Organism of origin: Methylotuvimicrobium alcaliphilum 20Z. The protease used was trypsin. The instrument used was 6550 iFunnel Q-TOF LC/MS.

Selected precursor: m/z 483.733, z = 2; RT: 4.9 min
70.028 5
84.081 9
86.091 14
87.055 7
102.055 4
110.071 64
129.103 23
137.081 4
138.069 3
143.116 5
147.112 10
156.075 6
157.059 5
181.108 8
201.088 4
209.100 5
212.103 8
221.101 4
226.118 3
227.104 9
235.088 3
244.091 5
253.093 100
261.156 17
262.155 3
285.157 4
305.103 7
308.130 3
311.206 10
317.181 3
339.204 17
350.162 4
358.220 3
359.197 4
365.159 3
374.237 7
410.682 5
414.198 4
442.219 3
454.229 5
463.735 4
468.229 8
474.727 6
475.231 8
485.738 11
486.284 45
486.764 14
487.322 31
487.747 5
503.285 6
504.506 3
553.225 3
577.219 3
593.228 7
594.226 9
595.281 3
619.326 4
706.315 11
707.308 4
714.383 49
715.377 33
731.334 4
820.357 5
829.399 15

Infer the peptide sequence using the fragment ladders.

At charge 2+, a precursor m/z of 483.733 gives a neutral mass of 965.451 Da.

y ions read from the C-terminal end; the starting point is water plus a proton (19.018):
y1 147.112: +128.094 = K
y2 261.156: +114.044 = N
y3 374.237: +113.081 = L/I
y4 503.285: +129.048 = E
y6 714.383: +211.098 = a gap (could be N + P, in either order)
y7 829.399: +115.016 = D
Between the last y ion and the whole peptide (MH+): 137.06 = H

b series, N-terminal end first, starting from the mass of a proton (1.007):
b2 253.093: +252.086 = a gap (could be D + H, in either order)
b ion 593.228: +340.135 = a gap (residues unknown)
b ion 706.315: +113.087 = L/I
b ion 820.357: +114.042 = N
From the last b ion up to MH+ less water: 128.09 = K

That gives HD<211.098>ELNK; these steps do not settle the rest. I and L are not distinguished.

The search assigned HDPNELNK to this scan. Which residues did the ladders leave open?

Gap 211.098 -> PN (211.096)
Peptide mass: 965.457 Da (calculated).

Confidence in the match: 99%
Matched peaks: y1 at 147.112, y2 at 261.156, y3 at 374.237, y4 at 503.285, y6 at 714.383, y7 at 829.399, b2 at 253.093, b5 at 593.228, b6 at 706.315, b7 at 820.357, b7++ at 410.682, y1-H2O at 129.103, precursor-H2O++ at 474.727, precursor-NH3++ at 475.231, int PN at 212.103, int NE at 244.091, int PNEL at 454.229, Imm-K-NH3 at 84.081, Imm-N at 87.055, Imm-E at 102.055, Imm-H at 110.071